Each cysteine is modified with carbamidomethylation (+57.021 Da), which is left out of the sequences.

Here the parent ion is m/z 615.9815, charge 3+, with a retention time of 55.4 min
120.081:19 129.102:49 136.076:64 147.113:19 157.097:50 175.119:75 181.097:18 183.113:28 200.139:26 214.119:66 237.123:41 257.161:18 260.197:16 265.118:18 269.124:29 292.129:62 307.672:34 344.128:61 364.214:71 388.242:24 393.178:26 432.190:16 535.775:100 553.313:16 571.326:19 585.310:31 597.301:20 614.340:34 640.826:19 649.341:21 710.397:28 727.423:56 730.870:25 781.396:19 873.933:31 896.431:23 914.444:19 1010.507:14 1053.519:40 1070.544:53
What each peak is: 175.119 y1 | 388.242 y3 | 614.340 y5 | 307.672 y5++ | 727.423 y6 | 364.214 y6++ | 1070.544 y9 | 535.775 y9++ | 585.310 y10++ | 649.341 y11++ | 730.870 y12++ | 781.396 y13++ | 873.933 y16++ | 157.097 b2 | 214.119 b3 | 710.397 y6-NH3 | 1053.519 y9-NH3 | 640.826 y11-NH3++ | 129.102 a2 | 237.123 int TY-CO | 265.118 int TY | 292.129 int YQ | 344.128 int PMD | 393.178 int TYQ | 136.076 immonium Y
Best hit: VGGATYQVPMDIPEGRR - confident, 99%
Mods: none | Elemental formula: C79H128N24O25S | Theoretical neutral mass: 1844.9203 Da | Matched intensity: 78% | Cleavages seen: 12 of 16 | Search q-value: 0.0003 | Protein's organism: Treponema denticola | Neutral mass: 1844.923 Da | Order taken from the database: P9-D11, P13-E14, G15-R16

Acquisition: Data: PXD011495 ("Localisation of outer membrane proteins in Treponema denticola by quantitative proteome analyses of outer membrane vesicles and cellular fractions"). organism=Treponema denticola ATCC 35405. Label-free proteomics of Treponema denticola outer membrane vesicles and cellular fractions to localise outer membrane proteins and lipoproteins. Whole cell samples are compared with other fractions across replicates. Conditions of this sample: strain: ATCC 35405. Cleavage enzyme: trypsin. Recorded with HCD fragmentation (instrument: Q Exactive).